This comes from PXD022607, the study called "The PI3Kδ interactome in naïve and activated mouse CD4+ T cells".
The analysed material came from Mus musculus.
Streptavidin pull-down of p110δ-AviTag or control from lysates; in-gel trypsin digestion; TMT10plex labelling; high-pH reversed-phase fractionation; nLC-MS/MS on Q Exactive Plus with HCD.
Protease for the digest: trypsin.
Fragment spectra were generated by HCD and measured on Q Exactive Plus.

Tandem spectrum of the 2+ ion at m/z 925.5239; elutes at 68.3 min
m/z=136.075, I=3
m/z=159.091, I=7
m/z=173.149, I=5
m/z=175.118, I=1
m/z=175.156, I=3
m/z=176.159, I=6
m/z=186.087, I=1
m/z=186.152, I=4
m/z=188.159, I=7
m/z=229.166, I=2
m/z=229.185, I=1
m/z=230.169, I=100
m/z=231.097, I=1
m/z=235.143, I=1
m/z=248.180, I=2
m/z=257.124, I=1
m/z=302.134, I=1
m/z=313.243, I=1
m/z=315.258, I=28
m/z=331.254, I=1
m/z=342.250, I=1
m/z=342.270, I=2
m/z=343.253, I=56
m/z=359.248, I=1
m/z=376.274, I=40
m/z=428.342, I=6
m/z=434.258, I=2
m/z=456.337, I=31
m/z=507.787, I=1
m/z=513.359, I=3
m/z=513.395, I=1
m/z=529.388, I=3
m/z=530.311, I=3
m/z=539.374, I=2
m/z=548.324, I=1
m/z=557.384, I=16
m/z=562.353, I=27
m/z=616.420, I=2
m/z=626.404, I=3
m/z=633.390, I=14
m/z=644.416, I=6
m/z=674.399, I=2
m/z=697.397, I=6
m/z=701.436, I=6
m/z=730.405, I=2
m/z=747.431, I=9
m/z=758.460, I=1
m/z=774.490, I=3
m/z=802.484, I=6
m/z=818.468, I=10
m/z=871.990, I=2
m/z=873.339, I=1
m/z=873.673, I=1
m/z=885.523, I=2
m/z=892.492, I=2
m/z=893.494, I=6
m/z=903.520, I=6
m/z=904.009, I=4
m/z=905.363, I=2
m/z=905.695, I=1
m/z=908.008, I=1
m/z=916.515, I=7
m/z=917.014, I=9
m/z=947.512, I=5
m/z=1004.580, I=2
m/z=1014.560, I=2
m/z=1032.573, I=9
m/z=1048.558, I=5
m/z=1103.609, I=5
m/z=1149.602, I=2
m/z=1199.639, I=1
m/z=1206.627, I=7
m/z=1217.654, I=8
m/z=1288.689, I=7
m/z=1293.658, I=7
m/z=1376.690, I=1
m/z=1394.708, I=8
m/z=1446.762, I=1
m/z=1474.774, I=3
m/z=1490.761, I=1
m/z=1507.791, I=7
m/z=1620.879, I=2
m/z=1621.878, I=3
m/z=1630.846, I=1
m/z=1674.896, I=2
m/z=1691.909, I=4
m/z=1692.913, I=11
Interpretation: (tmt)-LLTSGTTEANAWK(tmt)
P(correct): 99%
Modifications: a TMT 6/10/11-plex tag on the N-terminus and a TMT 6/10/11-plex tag on K13 | Formula: C77[13C]8H138N18[15N]2O25 | Calculated monoisotopic mass: 1849.0351 Da | Precursor error: -1.0 ppm | Explained intensity: 81% | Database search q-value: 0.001 | Species: Streptomyces avidinii | Peptide ends: one end was not made by the enzyme
Identified fragments: y1 at 376.27; y2 at 562.35; y3 at 633.39; y4 at 747.43; y5 at 818.47; y6 at 947.51; y7 at 1048.56; y8 at 1149.60; y9 at 1206.63; y10 at 1293.66; y11 at 1394.71; y12 at 1507.79; b1 at 343.25; b2 at 456.34; b3 at 557.38; b4 at 644.42; b5 at 701.44; b6 at 802.48; b8 at 1032.57; b9 at 1103.61; b10 at 1217.65; b11 at 1288.69; b12 at 1474.77; y1-NH3 at 359.25; y4-NH3 at 730.41; y11-H2O at 1376.69; y12-NH3 at 1490.76; b3-H2O at 539.37; b4-H2O at 626.40; b7-H2O at 885.52; b8-H2O at 1014.56; b10-H2O at 1199.64; a1 at 315.26; a2 at 428.34; a3 at 529.39; a4 at 616.42; a6 at 774.49; a8 at 1004.58; precursor-H2O++ at 916.52; precursor-NH3++ at 917.01; int(AN) at 186.09; int(TE) at 231.10; int(ANA) at 257.12; int(TEA) at 302.13; imm. W at 159.09; whole tag at 230.17